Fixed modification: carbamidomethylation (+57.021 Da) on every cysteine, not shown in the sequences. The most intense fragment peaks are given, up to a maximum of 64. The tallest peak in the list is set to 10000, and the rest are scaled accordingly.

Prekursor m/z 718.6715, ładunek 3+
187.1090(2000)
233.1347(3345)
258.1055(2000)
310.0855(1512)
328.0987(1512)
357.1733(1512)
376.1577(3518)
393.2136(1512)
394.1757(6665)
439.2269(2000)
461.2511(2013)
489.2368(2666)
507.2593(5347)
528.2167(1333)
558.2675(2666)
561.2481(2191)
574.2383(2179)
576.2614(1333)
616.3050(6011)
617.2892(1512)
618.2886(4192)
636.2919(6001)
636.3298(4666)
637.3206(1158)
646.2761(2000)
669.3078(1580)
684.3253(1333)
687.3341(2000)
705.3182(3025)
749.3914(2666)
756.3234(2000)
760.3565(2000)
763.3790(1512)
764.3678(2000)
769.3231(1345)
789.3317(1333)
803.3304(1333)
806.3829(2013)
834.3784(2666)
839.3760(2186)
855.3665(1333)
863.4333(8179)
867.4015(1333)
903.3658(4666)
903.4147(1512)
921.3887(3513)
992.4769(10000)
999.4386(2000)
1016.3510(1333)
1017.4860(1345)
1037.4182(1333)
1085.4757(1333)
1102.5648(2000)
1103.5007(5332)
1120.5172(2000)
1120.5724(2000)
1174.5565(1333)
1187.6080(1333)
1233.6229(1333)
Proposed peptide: M(+15.99)IDLSEESLQENIEICSK
Probability: 0.99
Alternatives: none close
Formula: C88H148N22O36S2
Calculated monoisotopic mass: 2152.9868 Da
Share of listed intensity explained: 50%
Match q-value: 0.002
From protein: Fructose-bisphosphate aldolase class 2 (fbaA, P0AB72)
Precursor neutral mass: 2152.993 Da
Peptide ends: one end was not made by the enzyme
Matched peaks: y8 = 992.4769, y7 = 863.4333, y3 = 394.1757, y5 = 636.2919, y4 = 507.2593, y9-NH3 = 1103.5007, b8-H2O = 903.3658, y5-H2O = 618.2886, b3 = 376.1577, b8 = 921.3887, a2 = 233.1347, b6 = 705.3182, b4 = 489.2368, b5-H2O = 558.2675, y6 = 749.3914, y9 = 1120.5172, b5 = 576.2614, y10 = 1233.6229

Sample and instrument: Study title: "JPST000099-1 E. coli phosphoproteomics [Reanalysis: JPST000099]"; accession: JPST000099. Species sampled: Escherichia coli. The sample: extract: phosphopeptide enrichment. The protease used was trypsin. MS instrument: TripleTOF 5600.